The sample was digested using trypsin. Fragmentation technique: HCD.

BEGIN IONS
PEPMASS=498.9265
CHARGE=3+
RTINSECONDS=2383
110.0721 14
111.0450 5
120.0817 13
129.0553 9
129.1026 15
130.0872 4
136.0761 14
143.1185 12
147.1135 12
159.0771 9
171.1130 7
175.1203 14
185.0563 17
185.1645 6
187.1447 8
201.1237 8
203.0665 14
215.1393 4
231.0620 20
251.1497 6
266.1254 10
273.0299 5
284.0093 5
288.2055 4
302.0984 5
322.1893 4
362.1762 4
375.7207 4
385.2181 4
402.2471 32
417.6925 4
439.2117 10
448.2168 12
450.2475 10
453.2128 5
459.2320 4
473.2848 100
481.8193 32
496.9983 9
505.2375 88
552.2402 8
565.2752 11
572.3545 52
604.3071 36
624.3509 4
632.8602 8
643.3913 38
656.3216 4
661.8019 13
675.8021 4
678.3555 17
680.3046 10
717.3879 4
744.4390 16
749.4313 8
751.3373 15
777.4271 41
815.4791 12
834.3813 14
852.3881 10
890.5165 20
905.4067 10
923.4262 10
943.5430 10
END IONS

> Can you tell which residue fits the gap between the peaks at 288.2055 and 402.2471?
Taking the difference yields 114.0416, in agreement with asparagine (N), residue mass 114.0429.

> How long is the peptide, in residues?
Its length is 14 residues.

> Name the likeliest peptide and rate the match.
1) DDALHQATAVANLR [secure]

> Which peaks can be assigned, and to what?
175.1203 (y1), 288.2055 (y2), 402.2471 (y3), 473.2848 (y4), 572.3545 (y5), 643.3913 (y6), 744.4390 (y7), 815.4791 (y8), 943.5430 (y9), 632.8602 (y12²⁺), 231.0620 (b2), 302.0984 (b3), 552.2402 (b5), 680.3046 (b6), 751.3373 (b7), 852.3881 (b8), 923.4262 (b9), 385.2181 (y3-NH3), 624.3509 (y12-NH3²⁺), 834.3813 (b8-H2O), 417.6925 (b8-H2O²⁺), 905.4067 (b9-H2O), 453.2128 (b9-H2O²⁺), 203.0665 (a2), 143.1185 (internal AV-CO), 171.1130 (internal AV), 251.1497 (internal LH), 266.1254 (internal HQ), 322.1893 (internal ALH), 450.2475 (internal ALHQ), 110.0721 (Imm-H)